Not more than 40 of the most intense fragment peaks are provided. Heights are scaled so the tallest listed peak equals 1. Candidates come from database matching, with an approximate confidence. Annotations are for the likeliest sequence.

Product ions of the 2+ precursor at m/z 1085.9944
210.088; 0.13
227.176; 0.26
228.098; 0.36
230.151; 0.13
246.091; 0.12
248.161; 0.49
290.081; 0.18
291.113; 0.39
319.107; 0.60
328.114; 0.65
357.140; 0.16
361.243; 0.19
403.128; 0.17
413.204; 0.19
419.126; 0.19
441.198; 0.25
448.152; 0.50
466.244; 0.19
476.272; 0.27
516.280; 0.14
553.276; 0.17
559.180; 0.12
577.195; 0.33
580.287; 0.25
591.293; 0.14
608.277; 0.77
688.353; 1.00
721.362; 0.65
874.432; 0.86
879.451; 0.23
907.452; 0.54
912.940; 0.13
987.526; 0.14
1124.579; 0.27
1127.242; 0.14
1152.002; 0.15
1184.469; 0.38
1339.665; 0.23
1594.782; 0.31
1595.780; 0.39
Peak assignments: 248.161 y2 +TK, 361.243 y3 +I, 476.272 y4 +D, 591.293 y5 +D, 688.353 y6 +P, 874.432 y7 +W, 987.526 y8 +I, 1124.579 y9 +H, 1339.665 y12 +SGA, 1594.782 y15 +PAS, 319.107 b2 +[+57.0215]-TC[+57.0215], 448.152 b3 +E, 577.195 b4 +E, 1184.469 b11, 230.151 y2-H2O, 559.180 b4-H2O, 291.113 a2, 290.081 internal-C[+57.0215]E, 328.114 internal-PDD, 419.126 internal-C[+57.0215]EE, 441.198 internal-PDDI, 1595.780 y15+i
Peptide: [+57.0215]-TC[+57.0215]EEPASSGAHIWPDDITK
Chance of being right: 0.85
Not ruled out: something unlisted [0.15]
Modified residues: carbamidomethylation on the N-terminus and carbamidomethylation on C2
Bonds covered: 12 of 18
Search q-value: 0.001
From protein: Inactive rhomboid protein 2 (RHBDF2, Q6PJF5)
Position in protein: 555-573
Observed mass: 2169.974 Da
Stretches of unproven order: T1-C2, P5-S7, S8-A10, T18-K19

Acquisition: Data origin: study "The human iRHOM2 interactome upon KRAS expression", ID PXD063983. The biological material was derived from Homo sapiens. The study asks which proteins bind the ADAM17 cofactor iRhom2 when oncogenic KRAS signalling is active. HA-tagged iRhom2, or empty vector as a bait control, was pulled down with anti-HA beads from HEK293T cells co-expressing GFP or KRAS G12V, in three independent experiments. Sample details: material: cells (anti-HA immunoprecipitate); genotype: HA-iRhom2 wild type; treatment: KRAS G12V expression; medium: DMEM high glucose with 10% FBS; extract: anti-HA pull-down, on-bead tryptic digest. Digestion protease: trypsin. The spectra come from Q Exactive, and fragmentation was by HCD.